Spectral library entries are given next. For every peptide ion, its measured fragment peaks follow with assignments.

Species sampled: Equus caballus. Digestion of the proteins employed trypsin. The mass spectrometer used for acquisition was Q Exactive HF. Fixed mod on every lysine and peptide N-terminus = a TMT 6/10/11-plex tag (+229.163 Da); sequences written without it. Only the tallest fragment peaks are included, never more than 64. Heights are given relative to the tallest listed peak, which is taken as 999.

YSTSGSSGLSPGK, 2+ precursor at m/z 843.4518
138.0549 22
173.1495 40
175.1562 27
176.1595 60
186.1527 31
188.1596 65
229.1663 51
230.1700 970 cleaved tag
248.1805 113
365.2385 164 a1
372.2238 26
373.2210 30
376.2754 200 y1
393.2331 312 b1
433.2967 67 y2
452.2704 54 a2
458.2805 35
473.3277 34
480.2653 189 b2
529.3469 47
530.3497 999 y3
553.3176 61 a3
563.3028 29 b3-H2O
581.3127 123 b3
617.3816 359 y4
640.3501 42 a4
668.3450 111 b4
725.3661 85 b5
730.4652 49 y5
779.3864 22
784.4028 45 a6
787.4867 127 y6
812.3969 113 b6
821.4464 41
825.4478 35
828.4532 69
834.4537 166 prec-H2O++
871.4340 36 a7
874.5193 93 y7
899.4297 82 b7
938.4427 30 b8-H2O
956.4517 205 b8
961.5505 56 y8
1018.5725 112 y9
1041.5409 116 a9
1069.5359 274 b9
1105.6044 117 y10
1112.5825 26
1126.5554 23
1128.5724 78 a10
1138.5580 65 b10-H2O
1156.5682 356 b10
1206.6533 88 y11
1227.6228 27
1275.6761 22 y12-H2O
1293.6857 175 y12
1310.6398 45 b12
1328.6537 44
1456.7484 116
1498.7777 21
1509.7751 23
1510.7742 43
1527.7848 284
1528.7852 366
Conf.: firm